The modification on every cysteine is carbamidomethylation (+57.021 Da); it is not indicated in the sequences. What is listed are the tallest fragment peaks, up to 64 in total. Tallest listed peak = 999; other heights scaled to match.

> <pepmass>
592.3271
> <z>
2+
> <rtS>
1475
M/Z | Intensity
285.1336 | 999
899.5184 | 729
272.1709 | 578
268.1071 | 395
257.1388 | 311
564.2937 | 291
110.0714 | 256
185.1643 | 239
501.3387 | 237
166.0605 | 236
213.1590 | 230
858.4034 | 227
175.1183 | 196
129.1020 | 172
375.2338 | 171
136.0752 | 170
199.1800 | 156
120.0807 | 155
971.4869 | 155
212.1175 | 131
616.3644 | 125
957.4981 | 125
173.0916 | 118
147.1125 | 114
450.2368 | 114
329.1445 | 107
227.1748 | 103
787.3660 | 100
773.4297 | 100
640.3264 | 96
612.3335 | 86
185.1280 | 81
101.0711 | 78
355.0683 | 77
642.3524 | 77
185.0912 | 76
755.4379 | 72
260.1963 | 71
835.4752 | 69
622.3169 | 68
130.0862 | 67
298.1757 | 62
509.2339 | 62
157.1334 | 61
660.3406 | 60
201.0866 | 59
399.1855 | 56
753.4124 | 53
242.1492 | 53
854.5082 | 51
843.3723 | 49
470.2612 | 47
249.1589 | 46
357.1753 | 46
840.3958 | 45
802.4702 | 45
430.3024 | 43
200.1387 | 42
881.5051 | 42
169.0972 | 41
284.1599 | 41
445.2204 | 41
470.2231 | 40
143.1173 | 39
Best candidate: FHPSVN[Deamidated]AGIIK [0.99]
Mods: deamidation on N6
Formula: C55H86N14O15
Error: -0.1 ppm
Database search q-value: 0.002
Neutral mass: 1182.640 Da
Residues whose order the peaks leave open: F1-H2, S4-V5, G8-I9
Explained peaks: 147.1125 is y1; 260.1963 is y2; 430.3024 is y4; 501.3387 is y5; 616.3644 is y6; 802.4702 is y8; 899.5184 is y9; 285.1336 is b2; 129.1020 is y1-H2O; 130.0862 is y1-NH3; 881.5051 is y9-H2O; 257.1388 is a2; 242.1492 is int(AGI); 284.1599 is int(PSV); 357.1753 is int(N[Deamidated]AGI); 399.1855 is int(PSVN[Deamidated]); 470.2231 is int(PSVN[Deamidated]A); 110.0714 is H immonium; 120.0807 is F immonium

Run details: Conditions of this sample: organism: Homo sapiens; material: ancient dental calculus; protein fraction: insoluble (GuHCl). Enzyme: trypsin.